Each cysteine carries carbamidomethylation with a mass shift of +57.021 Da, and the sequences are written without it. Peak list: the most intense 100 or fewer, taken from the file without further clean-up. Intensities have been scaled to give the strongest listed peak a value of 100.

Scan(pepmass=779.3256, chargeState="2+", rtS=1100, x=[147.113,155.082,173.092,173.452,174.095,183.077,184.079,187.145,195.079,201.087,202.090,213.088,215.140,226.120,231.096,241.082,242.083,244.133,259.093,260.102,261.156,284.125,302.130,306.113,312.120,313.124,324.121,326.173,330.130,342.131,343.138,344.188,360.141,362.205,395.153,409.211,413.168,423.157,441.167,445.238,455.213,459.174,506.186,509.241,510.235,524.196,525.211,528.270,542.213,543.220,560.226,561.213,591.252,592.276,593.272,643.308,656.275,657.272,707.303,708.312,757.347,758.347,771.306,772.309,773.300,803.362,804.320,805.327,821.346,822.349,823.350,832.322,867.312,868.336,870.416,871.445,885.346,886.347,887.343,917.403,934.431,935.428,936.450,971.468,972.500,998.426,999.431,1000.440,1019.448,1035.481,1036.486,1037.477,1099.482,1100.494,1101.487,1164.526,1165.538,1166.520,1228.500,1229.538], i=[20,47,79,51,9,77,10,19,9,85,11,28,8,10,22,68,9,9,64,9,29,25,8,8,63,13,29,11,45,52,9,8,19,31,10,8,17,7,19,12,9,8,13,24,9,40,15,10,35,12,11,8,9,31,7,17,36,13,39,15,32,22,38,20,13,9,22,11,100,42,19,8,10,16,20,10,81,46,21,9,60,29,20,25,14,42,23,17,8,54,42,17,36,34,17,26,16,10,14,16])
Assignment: EAEETLNDM[Oxidation]M[Oxidation]TNK (prob. 99%)
Mods: oxidation on M9 and oxidation on M10; Molecular formula: C60H100N16O28S2; Precursor mass error: +2.1 ppm; Intensity explained: 62%; Cleavages seen: 11 of 12; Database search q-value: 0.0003; Taxon: Fusobacterium nucleatum; Precursor neutral mass: 1556.637 Da; Order not shown by the fragments: E1-A2
Ions assigned:
* 147.113 = y1
* 173.092 = a2
* 174.095 = a2 iso1
* 183.077 = b2-H2O
* 184.079 = b2-H2O iso1
* 201.087 = b2
* 202.090 = b2 iso1
* 244.133 = y2-NH3
* 261.156 = y2
* 302.130 = a3
* 312.120 = b3-H2O
* 313.124 = b3-H2O iso1
* 330.130 = b3
* 342.131 = internal EET-H2O
* 343.138 = internal EET-H2O iso1
* 344.188 = y3-H2O
* 360.141 = internal EET
* 362.205 = y3
* 441.167 = b4-H2O
* 459.174 = b4
* 509.241 = y4
* 542.213 = b5-H2O
* 543.220 = b5-H2O iso1
* 560.226 = b5
* 592.276 = y5-CH4SO
* 656.275 = y5
* 707.303 = y6-CH4SO
* 708.312 = y6-CH4SO iso1
* 771.306 = y6
* 772.309 = y6 iso1
* 821.346 = y7-CH4SO
* 822.349 = y7-CH4SO iso1
* 823.350 = y7-CH4SO iso2
* 885.346 = y7
* 886.347 = y7 iso1
* 887.343 = y7 iso2
* 934.431 = y8-CH4SO
* 935.428 = y8-CH4SO iso1
* 998.426 = y8
* 999.431 = y8 iso1
* 1000.440 = y8 iso2
* 1035.481 = y9-CH4SO
* 1036.486 = y9-CH4SO iso1
* 1099.482 = y9
* 1100.494 = y9 iso1
* 1164.526 = y10-CH4SO
* 1165.538 = y10-CH4SO iso1

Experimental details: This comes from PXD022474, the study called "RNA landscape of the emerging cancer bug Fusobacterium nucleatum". The specimen is from Fusobacterium nucleatum subsp. nucleatum ATCC 23726. Recorded for this sample: strain: ATCC 23726. Proteins were cut into peptides with trypsin. Mass spectrometer: Orbitrap Fusion. Fragmentation method: HCD.